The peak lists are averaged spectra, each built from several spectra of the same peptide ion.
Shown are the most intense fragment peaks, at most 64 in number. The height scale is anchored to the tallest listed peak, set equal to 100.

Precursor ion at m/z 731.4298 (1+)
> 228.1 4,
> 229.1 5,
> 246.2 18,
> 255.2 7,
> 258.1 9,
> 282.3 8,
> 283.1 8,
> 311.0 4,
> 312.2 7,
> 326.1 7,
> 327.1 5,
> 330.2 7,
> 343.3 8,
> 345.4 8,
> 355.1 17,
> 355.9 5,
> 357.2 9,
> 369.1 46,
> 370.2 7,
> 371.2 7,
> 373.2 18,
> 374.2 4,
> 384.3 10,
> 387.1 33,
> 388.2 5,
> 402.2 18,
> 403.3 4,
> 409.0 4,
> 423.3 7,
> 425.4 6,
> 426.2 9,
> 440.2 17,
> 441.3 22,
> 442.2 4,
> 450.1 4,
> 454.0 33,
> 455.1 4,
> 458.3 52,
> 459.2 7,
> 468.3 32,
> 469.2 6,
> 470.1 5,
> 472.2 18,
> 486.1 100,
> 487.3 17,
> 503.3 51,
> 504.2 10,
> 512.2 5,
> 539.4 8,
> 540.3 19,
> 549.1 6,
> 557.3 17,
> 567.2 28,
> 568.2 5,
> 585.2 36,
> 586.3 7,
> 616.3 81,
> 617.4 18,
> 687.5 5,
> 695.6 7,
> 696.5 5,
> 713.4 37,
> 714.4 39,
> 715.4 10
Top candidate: DITGVVK (confidence 99%)
Chemical formula: C32H58N8O11
Bond coverage: 6 of 6
Source protein: UPF0231 protein YacL (yacL, P0A8E5)
Species: Escherichia coli
Ions assigned: 246.2 [y2] | 369.1 [b4-H2O] | 370.2 [b4-H2O isotope] | 387.1 [b4] | 388.2 [b4 isotope] | 402.2 [y4] | 403.3 [y4 isotope] | 458.3 [a5] | 468.3 [b5-H2O] | 469.2 [b5-H2O isotope] | 486.1 [b5] | 487.3 [b5 isotope] | 503.3 [y5] | 504.2 [y5 isotope] | 557.3 [a6] | 567.2 [b6-H2O] | 568.2 [b6-H2O isotope] | 585.2 [b6] | 586.3 [b6 isotope] | 616.3 [y6] | 617.4 [y6 isotope] | 713.4 [parent-H2O]

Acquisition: The specimen is from Escherichia coli. Fragment ions were generated by CID. Expect fragment mass errors of up to 0.5 m/z.